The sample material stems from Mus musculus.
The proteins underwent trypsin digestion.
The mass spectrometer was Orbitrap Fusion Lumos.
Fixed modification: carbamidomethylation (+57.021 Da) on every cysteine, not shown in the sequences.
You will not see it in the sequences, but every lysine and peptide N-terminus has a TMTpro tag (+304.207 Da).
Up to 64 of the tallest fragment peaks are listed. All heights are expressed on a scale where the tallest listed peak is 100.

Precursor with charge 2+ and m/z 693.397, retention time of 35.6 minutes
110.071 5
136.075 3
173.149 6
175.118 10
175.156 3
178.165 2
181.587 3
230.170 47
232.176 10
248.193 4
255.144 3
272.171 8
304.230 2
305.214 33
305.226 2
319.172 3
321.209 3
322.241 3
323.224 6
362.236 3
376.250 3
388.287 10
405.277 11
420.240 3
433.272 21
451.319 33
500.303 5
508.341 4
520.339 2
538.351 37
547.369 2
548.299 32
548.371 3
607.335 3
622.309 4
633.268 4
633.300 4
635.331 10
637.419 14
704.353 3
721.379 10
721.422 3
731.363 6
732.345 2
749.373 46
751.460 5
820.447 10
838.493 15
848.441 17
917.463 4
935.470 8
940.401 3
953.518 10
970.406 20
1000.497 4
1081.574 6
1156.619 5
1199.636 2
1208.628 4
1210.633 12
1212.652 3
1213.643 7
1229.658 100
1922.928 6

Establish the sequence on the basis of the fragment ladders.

The precursor appears at m/z 693.397 with charge 2+; its neutral mass is 1384.779 Da.

The y series is read from the C-terminus and starts from water plus a proton (19.018):
y1 451.319: +432.301 = K(+304.21)
y2 538.351: +87.032 = S
y3 637.419: +99.068 = V
y4 751.460: +114.041 = N
y5 838.493: +87.033 = S
y6 953.518: +115.025 = D
The whole peptide (MH+) lies 432.27 above the last y ion, matching Q with the terminal +304.21

b fragments, read from the N-terminus, starting with one proton (1.007):
b1 433.272: +432.265 = Q with the terminal +304.21
b2 548.299: +115.027 = D
b3 635.331: +87.032 = S
b4 749.373: +114.042 = N
b5 848.441: +99.068 = V
b6 935.470: +87.029 = S
Taking water and the last b ion from MH+ leaves 432.31 = K(+304.21)

The assignment is QDSNVSK, and calculation gives its mass as 1384.781 Da.

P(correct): 99%
Fragment matches:
305.214	intact tag
405.277	a1
433.272	b1
451.319	y1
520.339	y2-H2O
538.351	y2
548.299	b2
607.335	a3
635.331	b3
637.419	y3
721.379	a4
731.363	b4-H2O
732.345	b4-NH3
749.373	b4
751.460	y4
820.447	a5
838.493	y5
848.441	b5
917.463	b6-H2O
935.470	b6
953.518	y6